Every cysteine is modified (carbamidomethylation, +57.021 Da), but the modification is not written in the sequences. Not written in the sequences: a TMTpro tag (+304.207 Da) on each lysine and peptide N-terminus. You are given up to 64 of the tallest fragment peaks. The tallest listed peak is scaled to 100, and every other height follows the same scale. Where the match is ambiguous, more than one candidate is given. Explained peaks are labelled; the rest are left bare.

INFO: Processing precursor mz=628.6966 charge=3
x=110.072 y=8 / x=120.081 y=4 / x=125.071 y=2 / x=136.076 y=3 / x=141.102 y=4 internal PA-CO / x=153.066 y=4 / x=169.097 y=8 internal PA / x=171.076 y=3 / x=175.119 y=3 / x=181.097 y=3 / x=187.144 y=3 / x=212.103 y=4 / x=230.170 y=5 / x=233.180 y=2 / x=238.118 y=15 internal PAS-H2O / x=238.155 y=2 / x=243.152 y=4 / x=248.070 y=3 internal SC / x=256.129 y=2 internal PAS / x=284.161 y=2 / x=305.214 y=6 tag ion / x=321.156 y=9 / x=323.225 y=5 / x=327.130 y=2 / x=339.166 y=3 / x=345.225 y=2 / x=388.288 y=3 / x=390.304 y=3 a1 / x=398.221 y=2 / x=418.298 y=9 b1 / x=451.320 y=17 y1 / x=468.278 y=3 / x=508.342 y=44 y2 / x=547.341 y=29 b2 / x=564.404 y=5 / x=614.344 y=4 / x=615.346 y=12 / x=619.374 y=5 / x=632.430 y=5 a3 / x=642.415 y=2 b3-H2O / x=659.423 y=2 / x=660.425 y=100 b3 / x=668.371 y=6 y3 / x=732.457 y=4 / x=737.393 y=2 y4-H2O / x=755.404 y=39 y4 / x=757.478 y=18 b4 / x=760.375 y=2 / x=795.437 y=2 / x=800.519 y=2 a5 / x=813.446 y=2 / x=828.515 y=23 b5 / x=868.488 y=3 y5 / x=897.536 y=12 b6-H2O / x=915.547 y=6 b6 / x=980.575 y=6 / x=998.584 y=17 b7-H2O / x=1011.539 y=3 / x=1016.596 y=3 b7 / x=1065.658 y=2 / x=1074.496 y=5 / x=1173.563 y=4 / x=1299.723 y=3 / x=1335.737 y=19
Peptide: IELPASTLSCGK
Match probability: 0.99
Modifications: only the fixed ones | Precursor error: -0.2 ppm | Explained intensity: 70% | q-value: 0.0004 | Source protein: Alpha-2-macroglobulin (LOC103057914, A0A9F5J5F3) | Position in protein: 453-464 | Taxon: Python bivittatus | Order taken from the database: none

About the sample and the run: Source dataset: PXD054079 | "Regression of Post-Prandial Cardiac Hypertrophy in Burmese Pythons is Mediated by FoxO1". Source species: Python bivittatus. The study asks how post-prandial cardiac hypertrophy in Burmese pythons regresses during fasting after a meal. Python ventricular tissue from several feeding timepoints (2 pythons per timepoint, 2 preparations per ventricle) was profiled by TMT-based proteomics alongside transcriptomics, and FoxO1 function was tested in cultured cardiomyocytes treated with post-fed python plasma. Experimental condition: material: heart ventricle tissue; mixed: pooled feeding timepoints (TMT multiplex). enzyme=trypsin. The instrument was Q Exactive HF-X. Charge deconvolution was applied to those fragments whose charge was readable.